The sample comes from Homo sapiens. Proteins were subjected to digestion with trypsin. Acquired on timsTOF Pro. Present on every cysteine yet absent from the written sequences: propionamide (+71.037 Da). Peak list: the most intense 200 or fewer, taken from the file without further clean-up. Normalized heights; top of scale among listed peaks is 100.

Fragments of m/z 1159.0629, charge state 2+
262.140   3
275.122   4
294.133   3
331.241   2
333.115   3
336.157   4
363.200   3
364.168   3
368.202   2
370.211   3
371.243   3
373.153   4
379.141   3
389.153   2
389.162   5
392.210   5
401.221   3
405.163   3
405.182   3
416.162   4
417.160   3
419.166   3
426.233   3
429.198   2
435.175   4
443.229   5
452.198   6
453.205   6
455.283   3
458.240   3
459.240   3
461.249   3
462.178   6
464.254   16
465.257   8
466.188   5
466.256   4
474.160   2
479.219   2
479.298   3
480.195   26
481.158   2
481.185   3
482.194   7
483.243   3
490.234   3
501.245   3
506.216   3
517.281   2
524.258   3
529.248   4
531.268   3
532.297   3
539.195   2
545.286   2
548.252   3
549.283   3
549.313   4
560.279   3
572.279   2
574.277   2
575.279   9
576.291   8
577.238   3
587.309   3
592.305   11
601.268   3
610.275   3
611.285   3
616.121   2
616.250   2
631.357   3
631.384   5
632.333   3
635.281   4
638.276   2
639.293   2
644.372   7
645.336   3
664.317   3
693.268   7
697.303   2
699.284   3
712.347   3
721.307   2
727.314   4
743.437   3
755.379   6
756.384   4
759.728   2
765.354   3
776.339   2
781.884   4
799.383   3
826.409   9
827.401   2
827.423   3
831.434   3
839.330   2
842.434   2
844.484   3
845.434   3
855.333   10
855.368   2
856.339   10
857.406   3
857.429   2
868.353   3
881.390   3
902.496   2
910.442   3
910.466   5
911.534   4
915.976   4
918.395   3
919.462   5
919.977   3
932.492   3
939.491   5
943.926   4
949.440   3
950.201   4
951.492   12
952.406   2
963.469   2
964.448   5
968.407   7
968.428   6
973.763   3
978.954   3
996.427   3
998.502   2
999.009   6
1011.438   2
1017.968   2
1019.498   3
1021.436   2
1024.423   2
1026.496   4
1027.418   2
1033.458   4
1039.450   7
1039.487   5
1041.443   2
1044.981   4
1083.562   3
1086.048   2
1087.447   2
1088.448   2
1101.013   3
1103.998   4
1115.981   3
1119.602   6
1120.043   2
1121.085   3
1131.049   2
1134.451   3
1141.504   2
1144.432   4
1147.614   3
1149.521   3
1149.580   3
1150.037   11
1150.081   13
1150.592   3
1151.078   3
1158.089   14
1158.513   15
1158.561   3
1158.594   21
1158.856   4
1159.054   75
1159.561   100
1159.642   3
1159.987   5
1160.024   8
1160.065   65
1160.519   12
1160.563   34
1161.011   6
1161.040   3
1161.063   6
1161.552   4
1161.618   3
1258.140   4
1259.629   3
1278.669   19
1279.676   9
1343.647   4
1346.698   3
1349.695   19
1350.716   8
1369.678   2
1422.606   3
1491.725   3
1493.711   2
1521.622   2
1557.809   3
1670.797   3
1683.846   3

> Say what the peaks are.
ion	m/z
y4	464.254
y5	592.305
y6	755.379
y7	826.409
y8	939.491
y11	1278.669
y12	1349.695
y16^2+	919.462
y18^2+	998.502
b3	379.141
b4	480.195
b5	577.238
b7	855.333
b8	968.428
b9	1039.450
b13	1491.725
y5-NH3	575.279
y16-H2O^2+	910.466
b4-H2O	462.178
b9-H2O	1021.436
a4	452.198
precursor-H2O^2+	1150.037
precursor^2+	1159.054
y4 iso1	465.257
y4 iso2	466.256
y6 iso1	756.384
b7 iso1	856.339
precursor^2+ iso1	1159.561
y11 iso1	1279.676

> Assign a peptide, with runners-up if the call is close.
FCGTPDYIAPEIIAYQPYGK
Probability: 0.99

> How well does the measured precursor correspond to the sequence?
The calculated m/z comes out at 1159.0641, for an error of -1.0 ppm.

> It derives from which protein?
Protein kinase C alpha type (PRKCA, P17252), residues 498 to 517 (not unique: other genes encoding it, 2).

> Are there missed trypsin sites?
Zero missed sites.